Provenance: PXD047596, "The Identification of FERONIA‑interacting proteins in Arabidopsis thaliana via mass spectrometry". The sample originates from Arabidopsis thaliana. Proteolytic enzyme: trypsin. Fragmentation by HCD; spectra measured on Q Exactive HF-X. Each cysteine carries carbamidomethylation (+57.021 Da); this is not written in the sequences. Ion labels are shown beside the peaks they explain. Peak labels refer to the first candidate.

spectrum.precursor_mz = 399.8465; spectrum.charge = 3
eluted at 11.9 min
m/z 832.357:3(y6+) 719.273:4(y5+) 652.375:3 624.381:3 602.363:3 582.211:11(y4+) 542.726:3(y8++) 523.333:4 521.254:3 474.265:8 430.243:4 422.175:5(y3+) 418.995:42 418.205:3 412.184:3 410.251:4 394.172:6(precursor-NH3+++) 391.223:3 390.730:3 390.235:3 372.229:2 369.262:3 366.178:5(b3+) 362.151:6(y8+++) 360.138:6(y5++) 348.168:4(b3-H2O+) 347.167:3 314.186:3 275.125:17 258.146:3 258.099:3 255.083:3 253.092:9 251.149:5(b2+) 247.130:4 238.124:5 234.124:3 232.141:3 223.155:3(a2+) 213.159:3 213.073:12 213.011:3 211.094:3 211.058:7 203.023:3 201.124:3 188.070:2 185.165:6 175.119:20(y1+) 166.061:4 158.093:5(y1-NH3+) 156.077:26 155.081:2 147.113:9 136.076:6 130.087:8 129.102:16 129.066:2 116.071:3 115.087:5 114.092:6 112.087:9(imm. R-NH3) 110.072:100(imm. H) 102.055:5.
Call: IHDLHCCSR - 0.99
Monoisotopic mass: 1196.5179 Da | Bond coverage: 7 of 8 | Neutral mass: 1196.518 Da | Stretches of unproven order: C7-S8